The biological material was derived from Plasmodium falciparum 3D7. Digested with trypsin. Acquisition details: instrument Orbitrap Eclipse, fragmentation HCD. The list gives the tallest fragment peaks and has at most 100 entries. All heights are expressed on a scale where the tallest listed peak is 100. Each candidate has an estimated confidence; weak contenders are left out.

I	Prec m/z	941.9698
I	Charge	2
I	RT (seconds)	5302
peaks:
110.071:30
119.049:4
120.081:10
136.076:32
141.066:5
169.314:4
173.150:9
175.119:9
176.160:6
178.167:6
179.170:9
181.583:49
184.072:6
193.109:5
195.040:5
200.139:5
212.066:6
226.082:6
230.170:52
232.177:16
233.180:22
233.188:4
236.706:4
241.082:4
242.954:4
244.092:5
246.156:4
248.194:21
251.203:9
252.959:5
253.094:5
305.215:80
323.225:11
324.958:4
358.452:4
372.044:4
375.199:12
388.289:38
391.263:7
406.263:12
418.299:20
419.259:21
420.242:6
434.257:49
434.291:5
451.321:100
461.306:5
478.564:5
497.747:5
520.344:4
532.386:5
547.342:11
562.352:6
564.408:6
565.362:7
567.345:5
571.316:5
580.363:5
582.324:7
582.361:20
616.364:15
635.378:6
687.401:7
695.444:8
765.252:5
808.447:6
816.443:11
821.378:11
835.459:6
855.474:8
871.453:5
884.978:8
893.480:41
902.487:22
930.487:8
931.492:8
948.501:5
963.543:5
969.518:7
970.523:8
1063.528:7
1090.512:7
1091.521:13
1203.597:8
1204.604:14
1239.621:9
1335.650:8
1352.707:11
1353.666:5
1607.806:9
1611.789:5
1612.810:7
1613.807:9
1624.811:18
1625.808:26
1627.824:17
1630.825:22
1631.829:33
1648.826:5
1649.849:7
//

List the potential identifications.
(+304.21)-ELS(+79.97)AENC(+57.02)LMK(+304.21) - secure, 99%

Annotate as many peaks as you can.
451.321: y1
582.361: y2
695.444: y3
855.474: y4
969.518: y5
434.257: b1
547.342: b2
434.291: y1-NH3
616.364: b3-H3PO4
687.401: b4-H3PO4
816.443: b5-H3PO4
930.487: b6-H3PO4
1090.512: b7-H3PO4
1203.597: b8-H3PO4
406.263: a1
305.215: intact tag
931.492: b6-H3PO4 M+1
970.523: y5 M+1

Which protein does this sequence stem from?
Protein HIRA (PF3D7_0501800, Q8I482), residues 737 to 746.

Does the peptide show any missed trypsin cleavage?
Missed sites: 0.

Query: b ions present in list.
b1 and b2.